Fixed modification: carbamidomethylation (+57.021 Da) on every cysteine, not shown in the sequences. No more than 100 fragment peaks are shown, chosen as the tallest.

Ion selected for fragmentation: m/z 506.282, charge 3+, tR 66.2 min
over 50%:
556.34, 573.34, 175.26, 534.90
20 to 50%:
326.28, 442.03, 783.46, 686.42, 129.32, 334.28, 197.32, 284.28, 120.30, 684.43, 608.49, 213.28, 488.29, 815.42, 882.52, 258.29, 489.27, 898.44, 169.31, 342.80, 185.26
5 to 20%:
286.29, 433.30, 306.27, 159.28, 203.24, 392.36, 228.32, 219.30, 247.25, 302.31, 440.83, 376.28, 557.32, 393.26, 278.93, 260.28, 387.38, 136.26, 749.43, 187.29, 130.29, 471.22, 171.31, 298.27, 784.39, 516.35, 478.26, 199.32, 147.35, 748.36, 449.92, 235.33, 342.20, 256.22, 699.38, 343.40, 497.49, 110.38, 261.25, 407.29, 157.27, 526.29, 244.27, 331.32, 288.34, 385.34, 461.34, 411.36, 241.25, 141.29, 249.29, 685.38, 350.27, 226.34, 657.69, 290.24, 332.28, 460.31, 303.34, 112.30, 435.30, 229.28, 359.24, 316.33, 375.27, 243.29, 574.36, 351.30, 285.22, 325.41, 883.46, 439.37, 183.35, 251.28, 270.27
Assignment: DSVFWVVKPQVGR
Chance of being right: 0.99
Other possibilities: none
PTMs: none
Molecular formula: C71H109N19O18
Matched intensity: 30%
Backbone bonds with an ion: 8 of 12
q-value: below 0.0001
Peak assignments: y5+ 556.34, y1+ 175.26, y9++ 534.90, y8++ 442.03, y7+ 783.46, y6+ 684.43, y10++ 608.49, b7-H2O+ 815.42, y8+ 882.52, y6++ 342.80, y7++ 392.36, y5+ isotope 557.32, y7+ isotope 784.39, y3+ 331.32, y6+ isotope 685.38, y8+ isotope 883.46

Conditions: Material from Salmonella phage SPN3US was analysed. The sample: material: cells; medium: M9CA medium with glucose. The protease here was trypsin. Source instrument: Orbitrap Fusion Lumos. Fragments were measured at unit resolution, so match them within 0.5 m/z.